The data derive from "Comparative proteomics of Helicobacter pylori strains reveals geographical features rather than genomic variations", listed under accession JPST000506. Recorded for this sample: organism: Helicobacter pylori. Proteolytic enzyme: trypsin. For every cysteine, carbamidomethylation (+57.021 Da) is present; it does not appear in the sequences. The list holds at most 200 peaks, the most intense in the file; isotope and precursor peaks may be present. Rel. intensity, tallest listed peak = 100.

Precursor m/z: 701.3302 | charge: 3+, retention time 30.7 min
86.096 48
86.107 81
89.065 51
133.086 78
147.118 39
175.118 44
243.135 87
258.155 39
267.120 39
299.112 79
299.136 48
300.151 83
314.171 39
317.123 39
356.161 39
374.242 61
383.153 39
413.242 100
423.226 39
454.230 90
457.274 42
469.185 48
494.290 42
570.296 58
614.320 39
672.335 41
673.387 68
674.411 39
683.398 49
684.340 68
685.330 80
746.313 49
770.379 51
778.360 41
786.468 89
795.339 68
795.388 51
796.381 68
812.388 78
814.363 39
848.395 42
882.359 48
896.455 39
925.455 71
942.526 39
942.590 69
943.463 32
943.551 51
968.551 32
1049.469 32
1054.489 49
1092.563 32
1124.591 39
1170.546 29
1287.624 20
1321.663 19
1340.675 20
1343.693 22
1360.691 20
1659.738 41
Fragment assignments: 86.096 immonium L/I, 413.242 b4, 423.226 y3, 570.296 y4, 684.340 y5
First choice: LGIEIEDYDELQNFFEK 90%
Backbone bonds with an ion: 4 of 16
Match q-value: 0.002
Precursor neutral mass: 2100.969 Da